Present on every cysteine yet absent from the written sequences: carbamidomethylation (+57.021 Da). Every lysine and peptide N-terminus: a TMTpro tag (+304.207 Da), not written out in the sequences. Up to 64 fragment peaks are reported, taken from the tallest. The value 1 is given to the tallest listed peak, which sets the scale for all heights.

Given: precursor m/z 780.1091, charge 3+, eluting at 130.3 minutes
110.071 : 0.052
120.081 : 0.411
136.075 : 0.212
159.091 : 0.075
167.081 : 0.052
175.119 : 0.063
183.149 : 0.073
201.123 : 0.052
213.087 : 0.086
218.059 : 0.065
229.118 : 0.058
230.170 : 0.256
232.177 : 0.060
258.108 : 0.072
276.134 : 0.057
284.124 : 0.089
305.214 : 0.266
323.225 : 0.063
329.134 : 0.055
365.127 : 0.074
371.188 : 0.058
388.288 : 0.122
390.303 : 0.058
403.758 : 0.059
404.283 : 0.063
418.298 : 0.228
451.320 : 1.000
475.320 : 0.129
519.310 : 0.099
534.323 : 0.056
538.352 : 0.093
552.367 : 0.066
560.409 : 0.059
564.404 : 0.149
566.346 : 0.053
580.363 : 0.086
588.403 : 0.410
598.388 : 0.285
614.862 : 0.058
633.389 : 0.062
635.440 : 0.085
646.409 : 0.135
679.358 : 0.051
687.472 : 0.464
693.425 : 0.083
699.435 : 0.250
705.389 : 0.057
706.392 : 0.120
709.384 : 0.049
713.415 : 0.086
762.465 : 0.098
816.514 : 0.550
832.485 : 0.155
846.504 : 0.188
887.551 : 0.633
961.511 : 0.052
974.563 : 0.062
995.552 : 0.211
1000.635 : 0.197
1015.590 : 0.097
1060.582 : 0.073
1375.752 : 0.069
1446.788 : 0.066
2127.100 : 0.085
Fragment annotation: 120.08: imm. F, 201.12: int VE-CO, 218.06: int CG, 229.12: int VE, 276.13: int FQ, 305.21: whole tag, 365.13: int CGF, 390.30: a1+, 418.30: b1+, 451.32: y1+, 475.32: b2+, 560.41: a3+, 588.40: b3+, 598.39: y2+, 687.47: b4+, 699.44: y3+, 816.51: b5+, 846.50: y4+, 887.55: b6+, 974.56: y5+, 1000.64: b7+
Proposed peptides:
- IGLVEALCGFQFTFK, 99%
Mods: only the fixed ones; Elemental formula: C98[13C]14H174N20[15N]4O27S; Calculated monoisotopic mass: 2337.3052 Da; Bonds covered: 12 of 14; Protein: DnaJ homolog subfamily A member 2 (Dnaja2, Q9QYJ0); Protein positions: 273-287; Order taken from the database: C8-F10

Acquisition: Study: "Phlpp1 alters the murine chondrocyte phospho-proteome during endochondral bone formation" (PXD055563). Organism of origin: Mus musculus. Recorded for this sample: material: chondrocytes; extract: total protein (unenriched); fraction: 06. For digestion, trypsin was used. The instrument was Orbitrap Fusion Lumos.